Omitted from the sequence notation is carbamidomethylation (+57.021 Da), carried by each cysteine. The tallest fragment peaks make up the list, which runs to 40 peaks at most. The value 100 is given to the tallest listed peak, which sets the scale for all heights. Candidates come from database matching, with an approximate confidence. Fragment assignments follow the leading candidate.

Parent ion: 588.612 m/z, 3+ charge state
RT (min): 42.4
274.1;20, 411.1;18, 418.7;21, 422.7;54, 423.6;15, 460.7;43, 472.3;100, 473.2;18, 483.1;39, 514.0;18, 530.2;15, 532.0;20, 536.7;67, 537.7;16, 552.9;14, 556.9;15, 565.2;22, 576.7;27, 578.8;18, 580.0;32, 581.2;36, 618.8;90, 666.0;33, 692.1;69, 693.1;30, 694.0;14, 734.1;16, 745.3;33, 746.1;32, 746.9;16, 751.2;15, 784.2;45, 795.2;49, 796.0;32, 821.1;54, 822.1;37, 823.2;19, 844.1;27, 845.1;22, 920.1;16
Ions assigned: 274.1 [y2], 411.1 [y7++], 422.7 [b7++], 460.7 [y8++], 472.3 [b8++], 532.0 [a4], 536.7 [b9++], 565.2 [b10++ or y10-H2O++], 692.1 [y6], 693.1 [y6 isotope], 795.2 [b14++], 821.1 [y7], 844.1 [b7], 920.1 [y8]
Assignment: H[Oxidation]CVFGQVVEGM[Oxidation]DVVR (confidence 70%)
Neutral mass: 1762.814 Da

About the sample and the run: Enzyme: trypsin. For these spectra the fragmentation method was CID. Expect fragment mass errors of up to 0.5 m/z.